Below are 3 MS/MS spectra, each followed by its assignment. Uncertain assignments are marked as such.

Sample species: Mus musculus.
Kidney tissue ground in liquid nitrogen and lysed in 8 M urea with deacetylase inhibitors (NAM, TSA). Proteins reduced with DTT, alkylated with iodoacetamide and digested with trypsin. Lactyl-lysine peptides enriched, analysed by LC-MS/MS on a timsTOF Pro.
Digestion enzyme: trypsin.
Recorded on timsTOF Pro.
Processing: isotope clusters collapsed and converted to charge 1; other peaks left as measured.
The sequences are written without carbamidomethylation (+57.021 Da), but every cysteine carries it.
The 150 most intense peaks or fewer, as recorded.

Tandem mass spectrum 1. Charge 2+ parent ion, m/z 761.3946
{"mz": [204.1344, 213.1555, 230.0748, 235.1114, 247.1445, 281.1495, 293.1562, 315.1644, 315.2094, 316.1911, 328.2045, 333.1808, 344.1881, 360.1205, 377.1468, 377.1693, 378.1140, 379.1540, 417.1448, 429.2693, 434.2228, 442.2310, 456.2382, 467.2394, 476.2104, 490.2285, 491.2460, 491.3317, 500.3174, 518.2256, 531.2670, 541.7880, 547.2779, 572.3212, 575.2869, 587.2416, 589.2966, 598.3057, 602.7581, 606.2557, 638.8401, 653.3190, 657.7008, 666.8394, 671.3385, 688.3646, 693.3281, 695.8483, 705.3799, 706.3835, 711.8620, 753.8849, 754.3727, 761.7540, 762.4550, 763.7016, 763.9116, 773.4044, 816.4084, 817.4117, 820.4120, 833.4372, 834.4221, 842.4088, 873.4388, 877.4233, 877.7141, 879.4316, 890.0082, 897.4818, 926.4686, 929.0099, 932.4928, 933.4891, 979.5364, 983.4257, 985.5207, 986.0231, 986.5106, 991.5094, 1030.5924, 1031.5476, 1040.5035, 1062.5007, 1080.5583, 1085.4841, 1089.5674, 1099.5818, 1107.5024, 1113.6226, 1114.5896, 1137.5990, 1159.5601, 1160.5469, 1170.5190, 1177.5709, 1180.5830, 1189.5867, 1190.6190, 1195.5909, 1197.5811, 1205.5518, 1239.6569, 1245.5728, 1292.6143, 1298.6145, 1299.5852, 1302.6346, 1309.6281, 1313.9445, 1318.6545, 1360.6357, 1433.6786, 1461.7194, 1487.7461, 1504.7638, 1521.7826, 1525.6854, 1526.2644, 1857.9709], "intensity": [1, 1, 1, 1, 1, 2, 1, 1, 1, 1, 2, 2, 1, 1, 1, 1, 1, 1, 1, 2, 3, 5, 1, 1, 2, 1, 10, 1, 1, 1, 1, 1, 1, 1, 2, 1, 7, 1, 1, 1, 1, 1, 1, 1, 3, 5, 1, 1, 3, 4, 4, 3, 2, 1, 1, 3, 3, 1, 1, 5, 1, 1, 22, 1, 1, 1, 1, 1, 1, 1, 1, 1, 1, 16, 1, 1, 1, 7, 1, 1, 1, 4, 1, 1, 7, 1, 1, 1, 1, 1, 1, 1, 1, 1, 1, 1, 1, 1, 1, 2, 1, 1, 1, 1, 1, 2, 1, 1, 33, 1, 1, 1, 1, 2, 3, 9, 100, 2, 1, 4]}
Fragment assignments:
204.13,y2 +GK
491.25,y5 +EGT
705.38,y6 +K(hib)
820.41,y7 +D
933.49,y8 +I
575.29,y10^2 +SE
589.30,b5
817.41,b7 +ID
1031.55,b8 +K(hib)
1318.65,b11 +EGT
344.19,y4-H2O
1521.78,parent
First choice: KMISEIDK(hib)EGTGK (low, 40%) / other (low, 60%)

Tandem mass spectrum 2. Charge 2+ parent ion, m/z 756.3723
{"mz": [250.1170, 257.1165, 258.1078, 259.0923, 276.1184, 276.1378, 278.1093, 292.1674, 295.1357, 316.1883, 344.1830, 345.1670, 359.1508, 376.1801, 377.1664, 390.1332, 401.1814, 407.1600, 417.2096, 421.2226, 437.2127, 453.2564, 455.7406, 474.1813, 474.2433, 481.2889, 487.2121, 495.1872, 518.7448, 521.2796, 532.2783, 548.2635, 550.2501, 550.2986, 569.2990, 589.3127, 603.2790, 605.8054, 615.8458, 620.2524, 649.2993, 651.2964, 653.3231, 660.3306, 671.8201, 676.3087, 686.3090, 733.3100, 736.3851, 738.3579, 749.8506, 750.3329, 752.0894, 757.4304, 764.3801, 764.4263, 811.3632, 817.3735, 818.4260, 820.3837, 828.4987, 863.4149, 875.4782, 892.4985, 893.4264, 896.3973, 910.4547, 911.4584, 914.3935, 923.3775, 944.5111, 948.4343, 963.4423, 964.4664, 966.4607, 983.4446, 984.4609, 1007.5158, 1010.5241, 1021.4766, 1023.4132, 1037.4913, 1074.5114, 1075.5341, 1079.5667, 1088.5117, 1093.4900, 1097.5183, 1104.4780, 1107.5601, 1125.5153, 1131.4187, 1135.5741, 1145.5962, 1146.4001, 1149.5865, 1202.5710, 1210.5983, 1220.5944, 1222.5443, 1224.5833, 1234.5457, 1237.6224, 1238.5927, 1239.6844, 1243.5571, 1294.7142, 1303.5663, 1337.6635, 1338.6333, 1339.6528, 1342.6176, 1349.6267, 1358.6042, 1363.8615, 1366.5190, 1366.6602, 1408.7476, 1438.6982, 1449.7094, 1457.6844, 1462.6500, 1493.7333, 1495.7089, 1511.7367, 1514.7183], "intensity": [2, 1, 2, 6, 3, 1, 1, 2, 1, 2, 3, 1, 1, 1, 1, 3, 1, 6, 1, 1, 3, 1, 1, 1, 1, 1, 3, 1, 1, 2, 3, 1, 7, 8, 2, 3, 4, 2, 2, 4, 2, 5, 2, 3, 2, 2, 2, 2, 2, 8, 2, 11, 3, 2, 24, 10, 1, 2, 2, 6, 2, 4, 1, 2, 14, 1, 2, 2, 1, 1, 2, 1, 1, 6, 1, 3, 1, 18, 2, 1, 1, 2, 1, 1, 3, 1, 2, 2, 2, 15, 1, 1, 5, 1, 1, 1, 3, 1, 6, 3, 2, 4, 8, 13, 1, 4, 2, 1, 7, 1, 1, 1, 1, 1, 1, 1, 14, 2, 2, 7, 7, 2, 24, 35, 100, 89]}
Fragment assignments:
437.21,y3 +FDR
550.30,y4 +L
764.43,y5 +K(hib)
892.50,y6 +Q
1007.52,y7 +D
1135.57,y8 +Q
1337.66,y10 +TT
276.12,b3 +SST
377.17,b4 +T
620.25,b6 +QD
1075.53,b9 +QK(hib)L
660.33,y10-H2O^2
258.11,b3-H2O
359.15,b4-H2O
487.21,b5-H2O
603.28,b10-NH3^2
1511.74,parent
First choice: SSTTQDQK(hib)LFDR (low, 40%) / other (low, 60%)

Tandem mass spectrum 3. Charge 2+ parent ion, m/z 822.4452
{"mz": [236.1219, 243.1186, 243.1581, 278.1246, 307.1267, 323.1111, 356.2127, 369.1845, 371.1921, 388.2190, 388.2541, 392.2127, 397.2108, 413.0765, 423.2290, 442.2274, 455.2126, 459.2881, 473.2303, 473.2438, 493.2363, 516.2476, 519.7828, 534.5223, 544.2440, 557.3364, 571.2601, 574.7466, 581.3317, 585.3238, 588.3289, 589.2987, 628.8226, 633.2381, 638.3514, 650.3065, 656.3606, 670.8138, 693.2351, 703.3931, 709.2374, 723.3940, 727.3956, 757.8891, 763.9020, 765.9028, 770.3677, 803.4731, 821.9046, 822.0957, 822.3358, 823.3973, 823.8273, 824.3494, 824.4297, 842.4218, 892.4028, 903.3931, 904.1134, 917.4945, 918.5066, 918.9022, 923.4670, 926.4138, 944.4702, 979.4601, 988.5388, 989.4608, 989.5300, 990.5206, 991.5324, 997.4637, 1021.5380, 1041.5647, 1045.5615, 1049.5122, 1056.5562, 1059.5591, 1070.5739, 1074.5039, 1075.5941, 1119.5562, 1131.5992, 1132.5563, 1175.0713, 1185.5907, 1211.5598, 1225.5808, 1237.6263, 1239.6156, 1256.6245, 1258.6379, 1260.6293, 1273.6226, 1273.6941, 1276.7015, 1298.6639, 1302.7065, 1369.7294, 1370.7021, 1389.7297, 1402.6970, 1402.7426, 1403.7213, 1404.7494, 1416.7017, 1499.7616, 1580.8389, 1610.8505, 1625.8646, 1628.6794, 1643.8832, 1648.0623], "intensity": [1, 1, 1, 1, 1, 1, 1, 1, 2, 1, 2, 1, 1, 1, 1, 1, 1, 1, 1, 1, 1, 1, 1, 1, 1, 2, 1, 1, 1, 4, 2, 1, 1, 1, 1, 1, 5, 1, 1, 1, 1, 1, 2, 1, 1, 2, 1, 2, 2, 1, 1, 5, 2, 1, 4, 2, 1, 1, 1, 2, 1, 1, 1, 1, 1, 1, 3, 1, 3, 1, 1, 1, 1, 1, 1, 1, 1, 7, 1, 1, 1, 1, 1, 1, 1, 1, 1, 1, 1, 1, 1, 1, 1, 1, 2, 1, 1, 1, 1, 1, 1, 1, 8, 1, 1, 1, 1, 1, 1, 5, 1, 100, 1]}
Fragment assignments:
388.25,y3 +LQK
459.29,y4 +A
588.33,y5 +E
917.49,y8 +DTI
988.54,y9 +A
1059.56,y10 +A
1273.69,y11 +K(hib)
1402.74,y12 +E
765.90,y13^2 +Q
371.19,b3 +LQE
585.32,b4 +K(hib)
656.36,b5 +A
727.40,b6 +A
842.42,b7 +D
1056.56,b9 +TI
1185.59,b10 +E
1256.62,b11 +A
628.82,b11^2
1369.73,b12 +L
1041.56,y10-H2O
638.35,b5-H2O
519.78,b9-H2O^2
1239.62,b11-NH3
1643.88,parent
442.23,int(EALQ)
First choice: LQEK(hib)AADTIEALQK (fairly high, 90%)
Modified residues: hydroxyisobutyrylation on K4; Mass error: -1.2 ppm; Share of listed intensity explained: 67%